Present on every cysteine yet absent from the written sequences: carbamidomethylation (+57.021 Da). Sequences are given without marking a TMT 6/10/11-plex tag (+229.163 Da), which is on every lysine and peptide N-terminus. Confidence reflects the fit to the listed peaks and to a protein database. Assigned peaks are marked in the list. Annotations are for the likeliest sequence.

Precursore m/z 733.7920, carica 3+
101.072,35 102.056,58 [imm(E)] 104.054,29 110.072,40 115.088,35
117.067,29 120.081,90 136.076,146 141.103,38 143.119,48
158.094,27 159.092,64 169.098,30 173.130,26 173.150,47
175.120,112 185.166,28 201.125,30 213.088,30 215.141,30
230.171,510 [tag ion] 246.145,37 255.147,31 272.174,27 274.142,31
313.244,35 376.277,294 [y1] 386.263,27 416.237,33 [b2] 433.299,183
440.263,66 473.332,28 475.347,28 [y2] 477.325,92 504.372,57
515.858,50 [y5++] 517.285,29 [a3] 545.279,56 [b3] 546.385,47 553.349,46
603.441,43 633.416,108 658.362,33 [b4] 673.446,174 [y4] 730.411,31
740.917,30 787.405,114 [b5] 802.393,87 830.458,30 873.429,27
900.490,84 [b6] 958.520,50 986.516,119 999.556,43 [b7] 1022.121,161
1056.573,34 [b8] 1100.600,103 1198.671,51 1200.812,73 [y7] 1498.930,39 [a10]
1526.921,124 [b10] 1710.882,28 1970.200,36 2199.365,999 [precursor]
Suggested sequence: GEEIEIVGIKPTVK
Reliability: 99%
Other possibilities: none close
Elemental formula: C92[13C]12H178N19[15N]3O28
Calculated mass: 2198.3495 Da
Precursor mass error: +2.1 ppm
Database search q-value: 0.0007
Protein: Elongation factor Tu (tuf1, Q0K5Z9)
Protein positions: 242-255
Neutral mass: 2198.354 Da
Specificity: one end was not made by the enzyme

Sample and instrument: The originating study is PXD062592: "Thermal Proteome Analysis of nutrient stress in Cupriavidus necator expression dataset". Sample from Cupriavidus necator H16. Proteins were cut into peptides with trypsin. Measurements were performed with Q Exactive as the instrument. Fragment peaks have been charge-reduced to 1+ wherever their charge could be determined.